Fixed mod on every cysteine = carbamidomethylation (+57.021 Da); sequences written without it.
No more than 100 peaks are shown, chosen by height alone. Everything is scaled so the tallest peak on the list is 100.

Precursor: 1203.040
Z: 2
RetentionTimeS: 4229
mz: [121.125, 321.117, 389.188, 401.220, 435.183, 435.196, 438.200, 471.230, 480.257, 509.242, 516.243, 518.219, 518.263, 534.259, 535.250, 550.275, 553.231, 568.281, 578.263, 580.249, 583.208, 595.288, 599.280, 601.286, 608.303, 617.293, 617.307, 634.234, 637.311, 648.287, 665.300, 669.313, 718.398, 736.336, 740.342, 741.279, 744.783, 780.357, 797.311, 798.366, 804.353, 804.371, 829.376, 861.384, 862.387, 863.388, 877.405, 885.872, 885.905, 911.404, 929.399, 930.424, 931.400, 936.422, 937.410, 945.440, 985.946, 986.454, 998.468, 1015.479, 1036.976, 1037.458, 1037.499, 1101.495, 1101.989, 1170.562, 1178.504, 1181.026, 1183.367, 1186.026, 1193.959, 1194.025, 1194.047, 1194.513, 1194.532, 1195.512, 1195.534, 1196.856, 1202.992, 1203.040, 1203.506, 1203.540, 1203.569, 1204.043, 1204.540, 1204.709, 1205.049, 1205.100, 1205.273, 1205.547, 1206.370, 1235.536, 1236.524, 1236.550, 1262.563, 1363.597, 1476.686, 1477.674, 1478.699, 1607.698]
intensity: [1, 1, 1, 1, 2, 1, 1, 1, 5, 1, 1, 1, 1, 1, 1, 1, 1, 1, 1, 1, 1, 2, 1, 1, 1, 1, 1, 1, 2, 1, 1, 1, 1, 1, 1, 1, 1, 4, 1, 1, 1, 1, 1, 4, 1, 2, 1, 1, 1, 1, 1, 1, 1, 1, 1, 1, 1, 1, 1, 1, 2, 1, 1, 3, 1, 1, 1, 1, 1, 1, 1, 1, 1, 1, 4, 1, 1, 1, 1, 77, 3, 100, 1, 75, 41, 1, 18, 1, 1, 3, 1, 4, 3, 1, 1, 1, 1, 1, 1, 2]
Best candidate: GFETVTYMIKGSTEHEDFTGR
Probability: 90%
Other possibilities: none
Chemical formula: C105H157N27O36S | Monoisotopic mass: 2404.1005 Da | Bond coverage: 12 of 20 | Stretches of unproven order: G1-T4, S12-E14, H15-E16, T19-R21
Annotation: 435.183 (b4+); 480.257 (y4+); 509.242 (int(TYMI)); 516.243 (b5-H2O+); 534.259 (b5+); 578.263 (y5-NH3+); 595.288 (y5+); 617.293 (b6-H2O+); 780.357 (b7-H2O+); 798.366 (b7+); 804.371 (y14++); 861.384 (y7+); 862.387 (y7+ isotope); 877.405 (y15-NH3++); 885.905 (y15++); 911.404 (b8-H2O+); 929.399 (b8+); 936.422 (y16++); 985.946 (y17++); 986.454 (y17++ isotope); 1036.976 (b18++); 1170.562 (b10+); 1178.504 (y10+); 1194.047 (parent-H2O++); 1194.532 (parent-NH3++); 1235.536 (y11+); 1236.550 (y11+ isotope); 1363.597 (y12+); 1476.686 (y13+)

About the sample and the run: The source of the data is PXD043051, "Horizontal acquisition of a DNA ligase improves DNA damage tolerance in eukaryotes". Source species: Adineta vaga. The sample: material: whole animal soluble protein extract. The peptides result from digestion with trypsin. Measured on timsTOF Pro.